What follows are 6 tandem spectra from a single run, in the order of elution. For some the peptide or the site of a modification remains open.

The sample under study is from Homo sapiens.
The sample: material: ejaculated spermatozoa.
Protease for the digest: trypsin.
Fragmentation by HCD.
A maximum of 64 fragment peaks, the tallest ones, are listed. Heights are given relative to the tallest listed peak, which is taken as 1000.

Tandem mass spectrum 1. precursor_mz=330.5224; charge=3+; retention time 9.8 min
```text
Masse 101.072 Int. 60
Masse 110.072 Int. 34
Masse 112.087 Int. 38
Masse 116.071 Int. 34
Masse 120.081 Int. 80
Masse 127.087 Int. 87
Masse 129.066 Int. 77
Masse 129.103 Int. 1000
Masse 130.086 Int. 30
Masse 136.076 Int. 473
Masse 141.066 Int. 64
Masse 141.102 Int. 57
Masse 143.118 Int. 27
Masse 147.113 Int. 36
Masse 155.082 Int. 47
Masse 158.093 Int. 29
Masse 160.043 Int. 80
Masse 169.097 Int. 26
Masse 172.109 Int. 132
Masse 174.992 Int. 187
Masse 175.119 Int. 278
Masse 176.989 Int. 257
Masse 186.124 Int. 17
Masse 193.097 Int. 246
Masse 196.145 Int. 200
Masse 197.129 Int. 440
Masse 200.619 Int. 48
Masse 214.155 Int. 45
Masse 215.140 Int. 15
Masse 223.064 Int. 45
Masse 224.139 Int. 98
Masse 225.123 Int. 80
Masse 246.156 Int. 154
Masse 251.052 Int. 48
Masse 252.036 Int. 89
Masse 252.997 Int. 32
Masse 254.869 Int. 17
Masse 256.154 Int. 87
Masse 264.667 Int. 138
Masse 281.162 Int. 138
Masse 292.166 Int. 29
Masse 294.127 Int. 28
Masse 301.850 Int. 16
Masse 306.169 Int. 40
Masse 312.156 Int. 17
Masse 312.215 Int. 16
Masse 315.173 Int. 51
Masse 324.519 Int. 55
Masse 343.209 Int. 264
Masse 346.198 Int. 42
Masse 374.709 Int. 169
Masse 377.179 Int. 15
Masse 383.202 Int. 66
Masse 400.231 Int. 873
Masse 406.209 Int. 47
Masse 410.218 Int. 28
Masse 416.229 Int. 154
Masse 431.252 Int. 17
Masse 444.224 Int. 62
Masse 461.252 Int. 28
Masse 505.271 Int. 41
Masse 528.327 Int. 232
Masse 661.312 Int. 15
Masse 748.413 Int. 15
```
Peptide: QLGYKGPAR
Reliability: firm, 99%
Next best: -
Peak identities:
175.119 y1 +R
246.156 y2 +A
343.209 y3 +P
172.109 y3^2
400.231 y4 +G
200.619 y4^2
528.327 y5 +K
264.667 y5^2
346.198 y6^2 +Y
748.413 y7 +G
374.709 y7^2
431.252 y8^2 +L
158.093 y1-NH3
383.202 y4-NH3
256.154 y5-NH3^2
224.139 b2-H2O
225.123 b2-NH3
281.162 b3-H2O
444.224 b4-H2O
315.173 b6-H2O^2
101.072 a1
214.155 a2
324.519 precursor-H2O^3
127.087 internal GP-CO
141.102 internal PA-CO
155.082 internal GP
169.097 internal PA
186.124 internal KG
292.166 internal YK
406.209 internal GYKG
112.087 imm(R-NH3)
136.076 imm(Y)

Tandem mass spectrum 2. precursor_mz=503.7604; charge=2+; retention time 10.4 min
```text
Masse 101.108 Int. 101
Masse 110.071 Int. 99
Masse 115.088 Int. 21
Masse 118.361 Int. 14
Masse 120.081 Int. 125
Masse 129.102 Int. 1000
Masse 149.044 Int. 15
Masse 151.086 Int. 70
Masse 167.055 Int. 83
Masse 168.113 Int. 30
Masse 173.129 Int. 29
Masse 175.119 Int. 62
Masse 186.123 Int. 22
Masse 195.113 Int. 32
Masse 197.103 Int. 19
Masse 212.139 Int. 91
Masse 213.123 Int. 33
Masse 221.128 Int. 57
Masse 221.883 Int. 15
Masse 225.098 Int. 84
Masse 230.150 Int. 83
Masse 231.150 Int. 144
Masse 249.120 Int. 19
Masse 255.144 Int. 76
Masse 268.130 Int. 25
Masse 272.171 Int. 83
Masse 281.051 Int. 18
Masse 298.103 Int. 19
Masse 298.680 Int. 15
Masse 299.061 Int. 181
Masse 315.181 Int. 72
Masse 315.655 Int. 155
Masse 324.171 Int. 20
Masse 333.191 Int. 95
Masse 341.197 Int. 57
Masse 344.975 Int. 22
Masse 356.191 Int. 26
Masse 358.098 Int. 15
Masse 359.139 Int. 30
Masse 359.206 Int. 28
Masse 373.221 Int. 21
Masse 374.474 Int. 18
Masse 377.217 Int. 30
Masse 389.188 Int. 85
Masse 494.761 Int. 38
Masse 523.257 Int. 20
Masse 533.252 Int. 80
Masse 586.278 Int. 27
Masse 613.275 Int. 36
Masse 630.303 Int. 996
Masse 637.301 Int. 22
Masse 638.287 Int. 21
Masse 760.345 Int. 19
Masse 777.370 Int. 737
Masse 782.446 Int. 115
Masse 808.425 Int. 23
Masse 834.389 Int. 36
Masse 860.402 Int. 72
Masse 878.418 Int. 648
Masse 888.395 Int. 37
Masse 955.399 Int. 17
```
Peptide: KTFPC[Carbamidomethyl]TPR
Reliability: firm, 99%
Next best: -
Peak identities:
175.119 y1 +R
272.171 y2 +P
373.221 y3 +T
533.252 y4 +C[Carbamidomethyl]
630.303 y5 +P
315.655 y5^2
777.370 y6 +F
389.188 y6^2
878.418 y7 +T
230.150 b2 +KT
377.217 b3 +F
255.144 y2-NH3
356.191 y3-NH3
613.275 y5-NH3
760.345 y6-NH3
860.402 y7-H2O
212.139 b2-H2O
213.123 b2-NH3
359.206 b3-H2O
101.108 a1
359.139 internal PC[Carbamidomethyl]T
120.081 imm(F)

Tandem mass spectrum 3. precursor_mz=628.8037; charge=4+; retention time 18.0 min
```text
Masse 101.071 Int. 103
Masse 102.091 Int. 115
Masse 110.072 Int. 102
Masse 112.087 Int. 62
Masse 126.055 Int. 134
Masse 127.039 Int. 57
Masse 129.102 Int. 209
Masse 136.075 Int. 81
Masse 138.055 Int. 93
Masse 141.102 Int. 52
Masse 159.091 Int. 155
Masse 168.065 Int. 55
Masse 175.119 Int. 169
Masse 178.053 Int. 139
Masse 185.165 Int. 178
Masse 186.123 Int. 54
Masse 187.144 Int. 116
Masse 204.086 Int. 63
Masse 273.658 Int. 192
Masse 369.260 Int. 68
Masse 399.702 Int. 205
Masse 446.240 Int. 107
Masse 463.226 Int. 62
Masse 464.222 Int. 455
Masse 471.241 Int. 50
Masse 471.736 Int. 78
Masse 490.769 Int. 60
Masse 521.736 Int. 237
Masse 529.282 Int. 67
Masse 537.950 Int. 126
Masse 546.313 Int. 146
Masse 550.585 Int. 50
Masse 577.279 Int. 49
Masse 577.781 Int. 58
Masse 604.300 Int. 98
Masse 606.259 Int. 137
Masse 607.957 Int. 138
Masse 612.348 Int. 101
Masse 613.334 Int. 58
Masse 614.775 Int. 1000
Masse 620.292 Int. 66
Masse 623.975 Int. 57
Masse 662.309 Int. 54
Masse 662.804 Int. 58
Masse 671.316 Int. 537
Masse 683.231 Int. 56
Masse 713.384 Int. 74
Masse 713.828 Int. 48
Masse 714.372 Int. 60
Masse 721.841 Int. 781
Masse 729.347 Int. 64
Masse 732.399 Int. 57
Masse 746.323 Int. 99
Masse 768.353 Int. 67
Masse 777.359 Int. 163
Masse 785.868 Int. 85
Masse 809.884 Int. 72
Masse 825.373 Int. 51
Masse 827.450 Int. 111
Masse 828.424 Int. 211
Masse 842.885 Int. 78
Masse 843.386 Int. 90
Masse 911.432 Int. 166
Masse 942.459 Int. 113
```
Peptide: VLRNETN[Deamidated]NQTIWDEHDNRTR
Reliability: tentative, 45%
Next best: VLRN[Deamidated]ETNNQTIWDEHDNRTR (speculative, 35%); VLRNETNN[Deamidated]QTIWDEHDNRTR (speculative, 15%)
Peak identities for the first candidate:
175.119 y1 +R
546.313 y4 +NRT
273.658 y4^2
399.702 y6^2 +HD
464.222 y7^2 +E
521.736 y8^2 +D
614.775 y9^2 +W
671.316 y10^2 +I
721.841 y11^2 +T
785.868 y12^2 +Q
842.885 y13^2 +N
369.260 b3 +VLR
612.348 b5 +NE
713.384 b6 +T
828.424 b7 +N[Deamidated]
942.459 b8 +N
471.736 b8^2
529.282 y4-NH3
606.259 y9-NH3^2
662.309 y10-H2O^2
662.804 y10-NH3^2
777.359 y12-NH3^2
463.226 b8-NH3^2
577.279 b10-H2O^2
577.781 b10-NH3^2
185.165 a2
101.071 imm(Q)
110.072 imm(H)
112.087 imm(R-NH3)
159.091 imm(W)
843.386 y13^2 M+1

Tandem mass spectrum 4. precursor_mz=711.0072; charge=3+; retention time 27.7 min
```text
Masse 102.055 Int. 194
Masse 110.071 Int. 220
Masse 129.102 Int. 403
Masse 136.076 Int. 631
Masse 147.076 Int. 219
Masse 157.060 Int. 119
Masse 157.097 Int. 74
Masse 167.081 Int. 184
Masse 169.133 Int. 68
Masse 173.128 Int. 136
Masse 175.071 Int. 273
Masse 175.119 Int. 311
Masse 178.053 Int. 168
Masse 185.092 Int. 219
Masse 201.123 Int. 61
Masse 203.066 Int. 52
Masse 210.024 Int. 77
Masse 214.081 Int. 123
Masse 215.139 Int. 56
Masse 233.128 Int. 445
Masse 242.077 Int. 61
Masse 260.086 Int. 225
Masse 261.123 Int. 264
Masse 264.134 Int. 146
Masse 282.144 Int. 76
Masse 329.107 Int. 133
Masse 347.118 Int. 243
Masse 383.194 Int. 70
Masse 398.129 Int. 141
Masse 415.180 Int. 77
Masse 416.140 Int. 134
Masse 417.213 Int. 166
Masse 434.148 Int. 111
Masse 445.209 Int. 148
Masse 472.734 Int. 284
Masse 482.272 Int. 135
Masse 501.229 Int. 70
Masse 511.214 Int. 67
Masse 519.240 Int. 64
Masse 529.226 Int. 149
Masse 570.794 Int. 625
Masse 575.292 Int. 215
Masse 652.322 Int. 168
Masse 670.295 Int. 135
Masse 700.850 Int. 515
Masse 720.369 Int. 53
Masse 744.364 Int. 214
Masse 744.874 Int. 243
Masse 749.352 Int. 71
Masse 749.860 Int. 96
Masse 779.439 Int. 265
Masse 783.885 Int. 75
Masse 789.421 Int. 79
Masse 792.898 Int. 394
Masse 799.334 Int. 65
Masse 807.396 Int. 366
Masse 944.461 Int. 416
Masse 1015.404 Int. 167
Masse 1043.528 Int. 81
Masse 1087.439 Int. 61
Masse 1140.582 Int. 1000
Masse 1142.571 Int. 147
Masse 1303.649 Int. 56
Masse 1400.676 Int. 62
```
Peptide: SSGDSLPSPYPVHSETMIAR
Reliability: firm, 99%
Next best: -
Peak identities:
175.119 y1 +R
720.369 y6
807.396 y7 +S
944.461 y8 +H
472.734 y8^2
1043.528 y9 +V
1140.582 y10 +P
570.794 y10^2
1303.649 y11 +Y
652.322 y11^2
1400.676 y12 +P
700.850 y12^2
744.364 y13^2 +S
792.898 y14^2 +P
175.071 b2 +SS
347.118 b4 +GD
434.148 b5 +S
783.885 y14-H2O^2
157.060 b2-H2O
214.081 b3-H2O
329.107 b4-H2O
416.140 b5-H2O
529.226 b6-H2O
147.076 a2
157.097 internal PS-CO
167.081 internal PS-H2O
173.128 internal SL-CO
185.092 internal PS
201.123 internal SL
203.066 internal DS
233.128 internal PY-CO
242.077 internal SGD-H2O
260.086 internal SGD
261.123 internal PY
264.134 internal PSP-H2O
282.144 internal PSP
417.213 internal TMIA
445.209 internal PSPY
102.055 imm(E)
110.071 imm(H)
136.076 imm(Y)

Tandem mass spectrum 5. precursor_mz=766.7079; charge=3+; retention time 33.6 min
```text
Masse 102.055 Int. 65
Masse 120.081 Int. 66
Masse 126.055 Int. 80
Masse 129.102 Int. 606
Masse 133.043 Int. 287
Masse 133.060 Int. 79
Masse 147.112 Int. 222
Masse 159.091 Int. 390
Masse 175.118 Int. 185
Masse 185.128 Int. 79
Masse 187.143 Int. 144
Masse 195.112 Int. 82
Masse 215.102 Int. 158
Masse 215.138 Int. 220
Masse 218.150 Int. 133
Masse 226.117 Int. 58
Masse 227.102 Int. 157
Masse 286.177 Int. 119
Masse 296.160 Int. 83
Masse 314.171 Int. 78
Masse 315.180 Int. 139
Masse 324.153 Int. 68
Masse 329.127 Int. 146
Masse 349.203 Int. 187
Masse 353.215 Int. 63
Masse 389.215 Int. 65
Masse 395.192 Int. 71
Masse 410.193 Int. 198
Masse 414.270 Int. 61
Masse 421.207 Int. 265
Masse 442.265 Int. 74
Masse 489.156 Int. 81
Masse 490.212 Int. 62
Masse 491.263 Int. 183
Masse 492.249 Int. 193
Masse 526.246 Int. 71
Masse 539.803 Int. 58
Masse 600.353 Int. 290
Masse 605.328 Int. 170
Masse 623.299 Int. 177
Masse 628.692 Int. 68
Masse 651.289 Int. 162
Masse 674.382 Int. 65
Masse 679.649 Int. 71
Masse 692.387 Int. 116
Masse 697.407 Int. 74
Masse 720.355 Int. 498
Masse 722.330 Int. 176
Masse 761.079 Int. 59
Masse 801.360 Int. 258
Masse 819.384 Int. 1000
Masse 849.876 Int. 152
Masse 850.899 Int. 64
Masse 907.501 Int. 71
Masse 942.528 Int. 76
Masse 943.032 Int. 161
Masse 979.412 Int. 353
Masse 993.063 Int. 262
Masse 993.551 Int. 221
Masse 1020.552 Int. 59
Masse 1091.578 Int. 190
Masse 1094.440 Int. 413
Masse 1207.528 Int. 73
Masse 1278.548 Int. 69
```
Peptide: WKTLAPPPEALDC[Carbamidomethyl]PAC[Carbamidomethyl]C[Carbamidomethyl]LAK
Reliability: firm, 99%
Next best: -
Peak identities:
147.112 y1 +K
218.150 y2 +A
491.263 y4 +C[Carbamidomethyl]L
651.289 y5 +C[Carbamidomethyl]
722.330 y6 +A
819.384 y7 +P
410.193 y7^2
979.412 y8 +C[Carbamidomethyl]
490.212 y8^2
1094.440 y9 +D
1207.528 y10 +L
1278.548 y11 +A
801.360 y14^2 +PPE
849.876 y15^2 +P
315.180 b2 +WK
600.353 b5 +TLA
697.407 b6 +P
349.203 b6^2
1020.552 b9 +PPE
1091.578 b10 +A
129.102 y1-H2O
389.215 b7-NH3^2
185.128 internal LA
187.143 internal TL-CO
195.112 internal PP
215.138 internal TL
227.102 internal PE
286.177 internal TLA
296.160 internal EAL-H2O
314.171 internal EAL
324.153 internal PPE
329.127 internal C[Carbamidomethyl]PA
395.192 internal PPEA
414.270 internal KTLA
421.207 internal PPPE
489.156 internal C[Carbamidomethyl]PAC[Carbamidomethyl]
526.246 internal PEALD
605.328 internal PPPEAL
623.299 internal PPEALD
102.055 imm(E)
133.043 imm(C(cam))
159.091 imm(W)

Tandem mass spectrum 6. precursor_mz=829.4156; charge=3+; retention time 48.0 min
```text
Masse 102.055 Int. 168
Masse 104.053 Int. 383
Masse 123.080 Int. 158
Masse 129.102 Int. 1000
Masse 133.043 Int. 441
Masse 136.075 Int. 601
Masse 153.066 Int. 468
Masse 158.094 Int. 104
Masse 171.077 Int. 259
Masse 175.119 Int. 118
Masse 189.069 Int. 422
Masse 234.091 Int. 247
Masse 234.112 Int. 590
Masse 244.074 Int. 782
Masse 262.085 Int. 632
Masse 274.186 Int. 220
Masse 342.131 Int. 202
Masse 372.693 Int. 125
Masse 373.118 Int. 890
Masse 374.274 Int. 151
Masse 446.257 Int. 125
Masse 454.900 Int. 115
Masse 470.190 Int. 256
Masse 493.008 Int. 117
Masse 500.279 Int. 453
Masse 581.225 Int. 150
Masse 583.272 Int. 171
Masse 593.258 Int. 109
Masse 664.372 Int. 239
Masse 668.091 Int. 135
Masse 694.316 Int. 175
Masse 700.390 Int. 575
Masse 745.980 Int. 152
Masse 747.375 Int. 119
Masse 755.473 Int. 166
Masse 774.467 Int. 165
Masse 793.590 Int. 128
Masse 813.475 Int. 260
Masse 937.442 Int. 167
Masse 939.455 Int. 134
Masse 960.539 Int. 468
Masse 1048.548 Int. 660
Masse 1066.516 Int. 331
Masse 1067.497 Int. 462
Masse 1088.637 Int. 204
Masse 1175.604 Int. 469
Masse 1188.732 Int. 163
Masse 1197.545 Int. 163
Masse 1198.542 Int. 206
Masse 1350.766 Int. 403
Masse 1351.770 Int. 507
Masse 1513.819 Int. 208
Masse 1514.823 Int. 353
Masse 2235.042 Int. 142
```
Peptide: C[Carbamidomethyl]TEPEDQLYYVKFLSLPEVR
Reliability: firm, 99%
Next best: -
Peak identities:
175.119 y1 +R
274.186 y2 +V
500.279 y4 +PE
700.390 y6 +SL
813.475 y7 +L
960.539 y8 +F
1088.637 y9 +K
1350.766 y11 +YV
1513.819 y12 +Y
1048.548 y17^2
262.085 b2 +C[Carbamidomethyl]T
937.442 b15^2
158.094 y1-NH3
244.074 b2-H2O
373.118 b3-H2O
133.043 a1
234.091 a2
102.055 imm(E)
136.075 imm(Y)
1351.770 y11 M+1
1514.823 y12 M+1